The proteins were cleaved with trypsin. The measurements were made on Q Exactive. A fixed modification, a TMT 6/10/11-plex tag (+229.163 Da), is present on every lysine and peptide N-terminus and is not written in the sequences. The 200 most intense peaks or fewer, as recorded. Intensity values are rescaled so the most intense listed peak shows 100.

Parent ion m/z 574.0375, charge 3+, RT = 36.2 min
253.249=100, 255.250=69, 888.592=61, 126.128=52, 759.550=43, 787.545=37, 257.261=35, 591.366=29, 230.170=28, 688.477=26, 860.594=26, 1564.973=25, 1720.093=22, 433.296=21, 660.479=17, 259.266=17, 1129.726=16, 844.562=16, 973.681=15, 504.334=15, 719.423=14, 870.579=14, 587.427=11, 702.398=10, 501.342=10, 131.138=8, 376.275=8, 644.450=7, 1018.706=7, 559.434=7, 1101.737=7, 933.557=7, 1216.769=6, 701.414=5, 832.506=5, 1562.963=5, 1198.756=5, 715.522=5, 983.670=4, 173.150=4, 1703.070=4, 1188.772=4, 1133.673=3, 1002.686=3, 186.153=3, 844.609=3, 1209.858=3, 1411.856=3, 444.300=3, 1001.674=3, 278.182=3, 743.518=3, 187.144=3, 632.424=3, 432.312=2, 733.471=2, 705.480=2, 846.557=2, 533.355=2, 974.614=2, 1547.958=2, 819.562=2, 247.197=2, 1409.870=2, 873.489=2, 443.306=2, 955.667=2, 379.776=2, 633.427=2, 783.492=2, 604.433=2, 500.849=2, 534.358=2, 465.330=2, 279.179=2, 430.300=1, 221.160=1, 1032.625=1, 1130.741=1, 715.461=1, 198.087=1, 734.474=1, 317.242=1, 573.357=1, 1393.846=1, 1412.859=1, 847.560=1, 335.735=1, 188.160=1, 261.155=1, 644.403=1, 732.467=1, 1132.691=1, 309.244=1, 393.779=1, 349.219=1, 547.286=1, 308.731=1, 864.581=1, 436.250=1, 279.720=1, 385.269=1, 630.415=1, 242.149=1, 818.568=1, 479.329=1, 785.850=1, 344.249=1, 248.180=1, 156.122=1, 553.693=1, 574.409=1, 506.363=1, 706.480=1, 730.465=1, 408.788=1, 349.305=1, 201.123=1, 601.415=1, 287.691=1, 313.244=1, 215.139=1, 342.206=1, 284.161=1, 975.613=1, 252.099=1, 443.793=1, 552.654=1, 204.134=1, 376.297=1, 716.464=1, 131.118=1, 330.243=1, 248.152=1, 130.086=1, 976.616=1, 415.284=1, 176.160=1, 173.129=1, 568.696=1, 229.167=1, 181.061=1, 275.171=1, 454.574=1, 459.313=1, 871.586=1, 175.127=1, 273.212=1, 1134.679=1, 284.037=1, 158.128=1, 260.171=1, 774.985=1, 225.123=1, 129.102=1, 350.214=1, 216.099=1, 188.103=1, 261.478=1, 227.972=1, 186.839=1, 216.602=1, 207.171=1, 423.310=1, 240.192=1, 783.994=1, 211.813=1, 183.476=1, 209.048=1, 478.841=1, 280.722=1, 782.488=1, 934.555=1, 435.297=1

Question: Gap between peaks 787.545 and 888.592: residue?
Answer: Between the peaks lies a gap of 101.047, matching threonine (T), for which the residue mass is 101.048.

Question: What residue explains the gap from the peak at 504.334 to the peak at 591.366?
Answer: Taking the difference yields 87.032, in agreement with serine (S), residue mass 87.032.

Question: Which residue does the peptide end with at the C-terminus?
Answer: K, lysine.

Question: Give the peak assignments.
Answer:
tag reporter	126.13
tag reporter	131.14
int(TV-CO)	173.13
int(TI-CO)	187.14
int(QS-CO)	188.10
int(QS-H2O)	198.09
int(TV)	201.12
int(TI)	215.14
int(QS)	216.10
whole tag	230.17
int(IQ)	242.15
b2-H2O(2+)	335.74
y1	376.28
b3-H2O(2+)	385.27
y2-H2O	415.28
y2	433.30
b5(2+)	501.34
y3	504.33
a1	559.43
y4-H2O	573.36
b1	587.43
y4	591.37
b8(2+)	644.40
a2	660.48
b2	688.48
y5-H2O	701.41
y5-NH3	702.40
y5	719.42
a3	759.55
b3	787.55
y6	832.51
a4	860.59
b4-H2O	870.58
b4-H2O M+1	871.59
b4	888.59
y7	933.56
y7 M+1	934.56
a5	973.68
b5-H2O	983.67
b5	1001.67
b5 M+1	1002.69
y8	1032.63
a6	1101.74
b6	1129.73
y9	1133.67
y9 M+1	1134.68
a7	1188.77
b7-H2O	1198.76
b7	1216.77
precursor	1720.09

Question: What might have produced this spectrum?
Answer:
- KTVTIQSAGK - 99%

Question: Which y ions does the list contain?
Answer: y1, y2, y3, y4, y5, y6, y7, y8 and y9.